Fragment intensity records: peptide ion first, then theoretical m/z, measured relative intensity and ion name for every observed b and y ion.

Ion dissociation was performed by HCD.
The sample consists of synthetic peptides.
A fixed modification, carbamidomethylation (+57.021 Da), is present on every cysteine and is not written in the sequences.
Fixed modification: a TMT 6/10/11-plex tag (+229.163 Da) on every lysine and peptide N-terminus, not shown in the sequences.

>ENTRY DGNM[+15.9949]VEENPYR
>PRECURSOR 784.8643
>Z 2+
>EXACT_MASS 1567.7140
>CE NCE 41
          m/z intensity [%]    Annotation
      175.119           100            y1
      338.182             4            y2
      345.197            70            b1
      402.219            23            b2
      435.235            58            y3
      516.262            65            b3
      549.278            78            y4
      663.297            19            b4
      678.321            52            y5
      762.365            11            b5
      807.363            22            y6
      891.408             5            b6
      906.432            31            y7
     1053.467            10            y8
     1134.494             8            b8
END

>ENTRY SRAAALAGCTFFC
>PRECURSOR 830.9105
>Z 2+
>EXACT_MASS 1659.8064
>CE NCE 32
          m/z intensity [%]    Annotation
      179.048            59            y1
      326.117            60            y2
      435.772             8          b7^2
      464.282             3          b8^2
      473.185             5            y3
      473.303             5            b2
      544.298            28          b9^2
      594.821            90         b10^2
      615.378             4            b4
      668.356           100         b11^2
      686.415             4            b5
      741.890            51         b12^2
      799.499            17            b6
      870.536            14            b7
      927.557             7            b8
     1087.588             6            b9
     1188.636            10           b10
     1335.704            12           b11
END

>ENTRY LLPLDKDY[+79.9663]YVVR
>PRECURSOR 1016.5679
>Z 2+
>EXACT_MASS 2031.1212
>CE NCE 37
          m/z intensity [%]    Annotation
      175.119            35            y1
      274.187             6            y2
      343.254           100            b1
      373.256             4            y3
      456.338            73            b2
      626.320            12          y7^2
      627.397             5          b7^2
      666.475             5            b4
      779.349            32            y5
      781.502            23            b5
      788.902            24         y10^2
      845.444             6         y11^2
      879.978             5         b10^2
     1251.634            21            y7
     1253.787            11            b7
     1366.661             6            y8
     1496.817            13            b8
     1576.797            22           y10
     1689.881             8           y11
END

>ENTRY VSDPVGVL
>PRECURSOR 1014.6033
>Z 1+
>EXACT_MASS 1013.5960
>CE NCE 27
          m/z intensity [%]    Annotation
      329.239            10            b1
      416.271             5            b2
      484.313             5            y5
      531.298           100            b3
      628.350             2            b4
      727.419            13            b5
      784.440             8            b6
      883.509            22            b7
END

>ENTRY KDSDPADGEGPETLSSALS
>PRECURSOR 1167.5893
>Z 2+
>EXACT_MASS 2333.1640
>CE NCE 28
          m/z intensity [%]    Annotation
      219.134             1            y2
      464.235             2            y5
      577.319             3            y6
      587.428             5            b1
      678.367             3            y7
      687.351             8          b9^2
      702.455            22            b2
      715.862             5         b10^2
      764.388             2         b11^2
      789.487             2            b3
      828.909            23         b12^2
      879.433            36         b13^2
      904.514           100            b4
      935.975            56         b14^2
      961.484            12           y10
      979.491            38         b15^2
     1001.567             1            b5
     1023.007            23         b16^2
     1058.526            65         b17^2
     1072.604             8            b6
     1090.526             2           y11
     1115.068            92         b18^2
     1147.548            30           y12
     1187.631            75            b7
     1244.652             3            b8
     1262.575             1           y13
     1373.695            12            b9
     1430.665            19           y15
     1656.812             1           b12
END

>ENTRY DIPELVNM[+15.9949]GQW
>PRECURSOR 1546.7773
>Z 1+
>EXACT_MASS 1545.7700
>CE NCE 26
          m/z intensity [%]    Annotation
      345.197            16            b1
      458.281            58            b2
      555.334             7            b3
      651.255             8            y5
      684.377            41            b4
      797.461            52            b5
      896.529           100            b6
     1010.572            38            b7
     1089.503            39            y9
     1157.607            15            b8
     1342.687            23           b10
END

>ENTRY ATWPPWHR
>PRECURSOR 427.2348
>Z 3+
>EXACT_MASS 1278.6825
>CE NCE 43
          m/z intensity [%]    Annotation
      175.119            51            y1
      298.159             7          y4^2
      301.207            67            b1
      312.178            17            y2
      346.685             2          y5^2
      402.255           100            b2
      490.248             1          y7^2
      498.257            17            y3
      588.334            17            b3
      595.310            44            y4
      692.363             6            y5
END

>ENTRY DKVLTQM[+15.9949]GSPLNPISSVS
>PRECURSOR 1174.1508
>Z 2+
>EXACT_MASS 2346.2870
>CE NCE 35
          m/z intensity [%]    Annotation
      205.118             8            y2
      345.197            28            b1
      379.182             6            y4
      492.266             2            y5
      589.319            36            y6
      702.455            23            b2
      717.905           100          b9^2
      766.431             9         b10^2
      801.523            32            b3
      822.973            35         b11^2
      879.995            94         b12^2
      913.499             6            y9
      914.608            35            b4
      928.521             7         b13^2
      985.063             6         b14^2
     1015.655            17            b5
     1028.579             2         b15^2
     1143.714            25            b6
     1290.749             6            b7
     1347.771             6            b8
     1434.803            22            b9
     1644.939             5           b11
     1758.982             6           b12
END

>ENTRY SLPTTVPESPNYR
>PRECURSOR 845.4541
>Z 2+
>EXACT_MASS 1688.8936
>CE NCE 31
          m/z intensity [%]    Annotation
      175.119            16            y1
      317.202            84            b1
      338.182             4            y2
      430.286           100            b2
      527.339             3            b3
      549.278            12            y4
      628.387             9            b4
      636.310            53            y5
      729.434            31            b5
      765.353             2            y6
      828.503            45            b6
      862.405            64            y7
      961.474             9            y8
     1054.598            14            b8
     1062.521             9            y9
     1141.630             7            b9
     1163.569             8           y10
     1260.622            97           y11
     1352.726             2           b11
     1373.706            12           y12
     1515.789             5           b12
END

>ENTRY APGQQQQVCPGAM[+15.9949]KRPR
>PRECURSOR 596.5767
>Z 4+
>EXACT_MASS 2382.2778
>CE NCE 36
          m/z intensity [%]    Annotation
      175.119             7            y1
      272.172             6            y2
      301.207            61            b1
      386.564             5          y8^3
      393.269             3          y4^2
      398.260             3            b2
      439.908             6          y9^3
      455.282            65            b3
      472.930             3         y10^3
      515.617             3         y11^3
      530.816             2          y7^2
      579.342            37          y8^2
      583.340           100            b4
      600.989             4         y13^3
      659.358            41          y9^2
      695.033             7         y16^3
      708.892            37         y10^2
      711.399            45            b5
      737.063             2         b16^3
      772.921            28         y11^2
      836.951            15         y12^2
      839.457            20            b6
      900.980             5         y13^2
      967.516            10            b7
     1066.584             5            b8
END

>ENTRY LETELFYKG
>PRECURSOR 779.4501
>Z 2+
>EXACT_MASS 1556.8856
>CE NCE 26
          m/z intensity [%]    Annotation
      343.254            44            b1
      433.297            22            y2
      472.297            59            b2
      573.345            16            b3
      596.361            55            y3
      702.387            46            b4
      741.934           100          b8^2
      743.429            54            y4
      815.471            56            b5
      856.513            38            y5
      962.540            46            b6
      985.556            20            y6
     1086.603            50            y7
     1125.603            20            b7
     1215.646            54            y8
END

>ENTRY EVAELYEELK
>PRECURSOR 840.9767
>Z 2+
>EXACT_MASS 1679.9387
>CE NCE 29
          m/z intensity [%]    Annotation
      359.213            87            b1
      376.276            95            y1
      458.281            78            b2
      489.360            81            y2
      529.318            55            b3
      618.402            58            y3
      658.361            98            b4
      747.445            53            y4
      771.445           100            b5
      910.508            95            y5
      934.508            45            b6
     1023.592            60            y6
     1063.551            48            b7
     1152.635            32            y7
     1192.594            65            b8
     1223.672            69            y8
     1305.678            41            b9
     1322.740            52            y9
END